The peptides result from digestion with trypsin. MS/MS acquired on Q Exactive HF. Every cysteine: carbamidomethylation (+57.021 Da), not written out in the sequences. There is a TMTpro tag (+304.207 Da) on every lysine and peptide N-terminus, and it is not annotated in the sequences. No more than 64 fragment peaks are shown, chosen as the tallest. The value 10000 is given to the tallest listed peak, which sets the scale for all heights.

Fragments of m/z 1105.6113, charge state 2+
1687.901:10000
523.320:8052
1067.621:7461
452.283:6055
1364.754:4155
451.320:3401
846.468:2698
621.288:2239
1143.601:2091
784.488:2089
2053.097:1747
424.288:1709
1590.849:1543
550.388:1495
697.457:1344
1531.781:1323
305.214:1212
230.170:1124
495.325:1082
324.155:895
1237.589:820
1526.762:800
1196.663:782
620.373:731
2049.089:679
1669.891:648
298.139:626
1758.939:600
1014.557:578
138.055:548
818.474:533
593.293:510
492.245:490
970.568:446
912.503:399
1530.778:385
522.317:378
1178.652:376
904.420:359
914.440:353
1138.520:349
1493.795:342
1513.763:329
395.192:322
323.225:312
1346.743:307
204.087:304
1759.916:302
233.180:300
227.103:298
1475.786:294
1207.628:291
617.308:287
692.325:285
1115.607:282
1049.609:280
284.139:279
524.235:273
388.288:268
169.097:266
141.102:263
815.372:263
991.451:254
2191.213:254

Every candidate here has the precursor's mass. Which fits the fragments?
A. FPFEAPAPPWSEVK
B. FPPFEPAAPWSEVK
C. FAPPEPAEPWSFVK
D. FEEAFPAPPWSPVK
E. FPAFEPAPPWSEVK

Answer: C

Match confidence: 99%
Peak assignments:
m/z 451.320: y1
m/z 550.388: y2
m/z 697.457: y3
m/z 784.488: y4
m/z 970.568: y5
m/z 1067.621: y6
m/z 1196.663: y7
m/z 1364.754: y9
m/z 1493.795: y10
m/z 1590.849: y11
m/z 1687.901: y12
m/z 1758.939: y13
m/z 452.283: b1
m/z 523.320: b2
m/z 620.373: b3
m/z 846.468: b5
m/z 1014.557: b7
m/z 1143.601: b8
m/z 1513.763: b11
m/z 1759.916: b13
m/z 1049.609: y6-H2O
m/z 1178.652: y7-H2O
m/z 1346.743: y9-H2O
m/z 1475.786: y10-H2O
m/z 1669.891: y12-H2O
m/z 424.288: a1
m/z 495.325: a2
m/z 818.474: a5
m/z 1115.607: a8
m/z 141.102: internal AP-CO
m/z 169.097: internal AP
m/z 227.103: internal PE
m/z 284.139: internal PW
m/z 298.139: internal EPA
m/z 324.155: internal PPE
m/z 395.192: internal APPE
m/z 492.245: internal PPEPA
m/z 524.235: internal PEPAE
m/z 617.308: internal PWSFV
m/z 621.288: internal PPEPAE
m/z 305.214: intact tag